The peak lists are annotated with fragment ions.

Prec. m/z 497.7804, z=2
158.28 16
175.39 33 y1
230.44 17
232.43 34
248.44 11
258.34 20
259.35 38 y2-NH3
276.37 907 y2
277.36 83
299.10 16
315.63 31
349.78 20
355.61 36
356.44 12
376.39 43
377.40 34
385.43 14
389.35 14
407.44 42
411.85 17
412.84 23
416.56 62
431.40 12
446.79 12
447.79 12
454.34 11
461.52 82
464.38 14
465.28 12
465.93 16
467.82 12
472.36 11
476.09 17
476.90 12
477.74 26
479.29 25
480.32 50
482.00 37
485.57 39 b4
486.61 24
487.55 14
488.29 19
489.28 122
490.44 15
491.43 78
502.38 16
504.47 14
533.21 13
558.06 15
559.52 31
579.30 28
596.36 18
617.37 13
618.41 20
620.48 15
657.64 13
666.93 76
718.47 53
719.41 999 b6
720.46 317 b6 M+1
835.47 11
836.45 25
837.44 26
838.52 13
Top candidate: RTQVHPTR
Confidence in the match: toss-up, 40%
Lower-ranked matches: nothing close
Measured neutral mass: 993.546 Da

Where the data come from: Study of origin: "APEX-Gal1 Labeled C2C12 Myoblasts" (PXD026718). The sample comes from Mus musculus. Conditions of this sample: strain: C2C12; material: myoblast cells; treatment: APEX-galectin-1 proximity labeling; extract: streptavidin enrichment of biotinylated proteins. The protein sample was treated with trypsin for digestion. The instrument was Orbitrap Fusion, and the fragmentation method was CID. Low-resolution MS/MS; allow 0.5 m/z on fragment masses.